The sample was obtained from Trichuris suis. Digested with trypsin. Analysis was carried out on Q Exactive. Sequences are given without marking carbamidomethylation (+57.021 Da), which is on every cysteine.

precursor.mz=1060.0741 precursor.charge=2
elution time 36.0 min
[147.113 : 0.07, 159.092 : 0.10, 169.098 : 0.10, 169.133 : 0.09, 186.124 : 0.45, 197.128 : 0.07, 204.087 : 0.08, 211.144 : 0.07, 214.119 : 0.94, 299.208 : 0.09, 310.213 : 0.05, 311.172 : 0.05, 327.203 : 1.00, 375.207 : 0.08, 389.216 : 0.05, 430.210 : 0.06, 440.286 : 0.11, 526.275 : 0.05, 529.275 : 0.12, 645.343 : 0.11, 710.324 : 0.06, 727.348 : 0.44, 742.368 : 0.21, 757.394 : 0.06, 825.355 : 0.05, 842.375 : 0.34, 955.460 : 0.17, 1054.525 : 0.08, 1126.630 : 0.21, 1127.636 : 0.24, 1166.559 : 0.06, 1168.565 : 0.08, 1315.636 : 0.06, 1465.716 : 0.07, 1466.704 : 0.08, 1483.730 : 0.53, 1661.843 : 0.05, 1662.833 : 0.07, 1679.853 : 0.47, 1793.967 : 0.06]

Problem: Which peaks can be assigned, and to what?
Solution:
  147.113 y1
  389.216 y4
  526.275 y5
  727.348 y8
  842.375 y9
  955.460 y10
  1054.525 y11
  1168.565 y12
  1315.636 y13
  1483.730 y15
  742.368 y15(2+)
  1679.853 y17
  214.119 b2
  327.203 b3
  440.286 b4
  710.324 y8-NH3
  825.355 y9-NH3
  1465.716 y15-H2O
  1466.704 y15-NH3
  1661.843 y17-H2O
  1662.833 y17-NH3
  186.124 a2
  299.208 a3
  169.098 int(PA)
  169.133 int(PV-CO)
  197.128 int(PV)
  211.144 int(LP)
  310.213 int(LPV)
  430.210 int(PAFN)
  529.275 int(PAFNV)

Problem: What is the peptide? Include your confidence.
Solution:
  NVILPVPAFNVIN(+0.98)GGSHAGNK: firm, 99%

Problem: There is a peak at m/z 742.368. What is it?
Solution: mz=742.368; ion=y15(2+); description=the last 15 residues (PAFNVINGGSHAGNK), charge 2+

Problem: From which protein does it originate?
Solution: Enolase (M513_09564, A0A085LX43), residues 208 to 228; the same sequence is also encoded elsewhere (other genes: 1).

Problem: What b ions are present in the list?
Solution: b2, b3 and b4.

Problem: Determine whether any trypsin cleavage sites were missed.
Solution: None were missed.